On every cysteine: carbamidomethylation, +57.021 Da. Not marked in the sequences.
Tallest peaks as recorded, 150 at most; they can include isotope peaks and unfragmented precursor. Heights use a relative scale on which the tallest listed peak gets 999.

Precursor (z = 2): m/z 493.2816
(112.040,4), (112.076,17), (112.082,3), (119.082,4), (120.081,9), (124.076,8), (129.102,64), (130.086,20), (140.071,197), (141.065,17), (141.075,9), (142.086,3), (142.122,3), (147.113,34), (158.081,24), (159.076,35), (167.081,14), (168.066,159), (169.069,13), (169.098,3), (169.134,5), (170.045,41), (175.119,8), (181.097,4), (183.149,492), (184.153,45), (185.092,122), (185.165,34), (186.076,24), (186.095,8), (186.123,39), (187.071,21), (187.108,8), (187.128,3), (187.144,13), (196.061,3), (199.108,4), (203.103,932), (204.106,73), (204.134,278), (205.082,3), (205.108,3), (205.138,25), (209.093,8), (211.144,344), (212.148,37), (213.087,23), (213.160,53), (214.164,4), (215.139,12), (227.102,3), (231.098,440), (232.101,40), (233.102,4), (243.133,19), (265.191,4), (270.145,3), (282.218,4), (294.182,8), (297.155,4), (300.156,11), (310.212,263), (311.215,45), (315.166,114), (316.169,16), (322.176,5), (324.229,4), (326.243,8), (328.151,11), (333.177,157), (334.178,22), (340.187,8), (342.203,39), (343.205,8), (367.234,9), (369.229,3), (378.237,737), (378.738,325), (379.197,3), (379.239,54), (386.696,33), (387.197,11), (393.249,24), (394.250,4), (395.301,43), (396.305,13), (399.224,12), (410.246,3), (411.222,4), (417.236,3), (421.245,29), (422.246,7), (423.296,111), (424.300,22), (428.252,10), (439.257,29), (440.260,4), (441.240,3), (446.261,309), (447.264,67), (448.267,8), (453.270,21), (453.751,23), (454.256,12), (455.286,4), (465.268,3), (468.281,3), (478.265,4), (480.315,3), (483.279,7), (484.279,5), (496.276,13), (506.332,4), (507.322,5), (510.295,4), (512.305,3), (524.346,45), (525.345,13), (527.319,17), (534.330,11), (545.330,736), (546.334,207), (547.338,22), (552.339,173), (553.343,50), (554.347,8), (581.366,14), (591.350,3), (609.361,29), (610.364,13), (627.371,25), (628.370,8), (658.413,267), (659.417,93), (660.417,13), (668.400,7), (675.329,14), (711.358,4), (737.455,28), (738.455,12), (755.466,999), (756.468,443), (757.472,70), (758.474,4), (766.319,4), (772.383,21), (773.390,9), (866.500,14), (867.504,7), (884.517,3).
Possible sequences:
1. TEPIVLEGK: near certain
Chemical formula: C44H76N10O15 | Precursor mass error: -0.5 ppm | Intensity explained: 88% | Backbone bonds with an ion: 8 of 8 | Precursor neutral mass: 984.549 Da | Residues the ladder does not order: none
Annotated peaks: 129.102 (y(1)-H2O) | 130.086 (y(1)-NH3) | 147.113 (y(1)) | 159.076 (int(EG-CO)) | 183.149 (int(PI-CO)) | 184.153 (int(PI-CO) iso1) | 185.165 (int(IV-CO)) | 186.123 (y(2)-H2O) | 187.071 (int(EG)) | 187.108 (y(2)-NH3) | 187.128 (y(2)-H2O iso1) | 199.108 (int(EP-CO)) | 203.103 (a(2)) | 204.106 (a(2) iso1) | 204.134 (y(2)) | 205.108 (a(2) iso2) | 205.138 (y(2) iso1) | 209.093 (int(EP-H2O)) | 211.144 (int(PI)) | 212.148 (int(PI) iso1) | 213.087 (b(2)-H2O) | 213.160 (int(IV)) | 214.164 (int(IV) iso1) | 215.139 (int(LE-CO)) | 227.102 (int(EP)) | 231.098 (b(2)) | 232.101 (b(2) iso1) | 233.102 (b(2) iso2) | 243.133 (int(LE)) | 300.156 (a(3)) | 310.212 (int(PIV)) | 311.215 (int(PIV) iso1) | 315.166 (y(3)-H2O) | 316.169 (y(3)-H2O iso1) | 322.176 (int(EPI-H2O)) | 326.243 (int(IVL)) | 328.151 (b(3)) | 333.177 (y(3)) | 334.178 (y(3) iso1) | 340.187 (int(EPI)) | 342.203 (int(VLE)) | 343.205 (int(VLE) iso1) | 369.229 (y(7)-H2O(2+)) | 378.237 (y(7)(2+)) | 378.738 (y(7)(2+) iso1) | 379.239 (y(7)(2+) iso2) | 399.224 (int(VLEG)) | 423.296 (int(PIVL)) | 424.300 (int(PIVL) iso1) | 428.252 (y(4)-H2O) | 439.257 (int(EPIV)) | 440.260 (int(EPIV) iso1) | 446.261 (y(4)) | 447.264 (y(4) iso1) | 448.267 (y(4) iso2) | 455.286 (int(IVLE)) | 527.319 (y(5)-H2O) | 545.330 (y(5)) | 546.334 (y(5) iso1) | 547.338 (y(5) iso2) | 552.339 (int(PIVLE)) | 553.343 (int(PIVLE) iso1) | 554.347 (int(PIVLE) iso2) | 609.361 (int(PIVLEG)) | 610.364 (int(PIVLEG) iso1) | 658.413 (y(6)) | 659.417 (y(6) iso1) | 660.417 (y(6) iso2) | 737.455 (y(7)-H2O) | 738.455 (y(7)-H2O iso1) | 755.466 (y(7)) | 756.468 (y(7) iso1) | 757.472 (y(7) iso2) | 758.474 (y(7) iso3) | 866.500 (y(8)-H2O) | 867.504 (y(8)-H2O iso1) | 884.517 (y(8))

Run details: Material from Homo sapiens was analysed. Precursors were fragmented using HCD.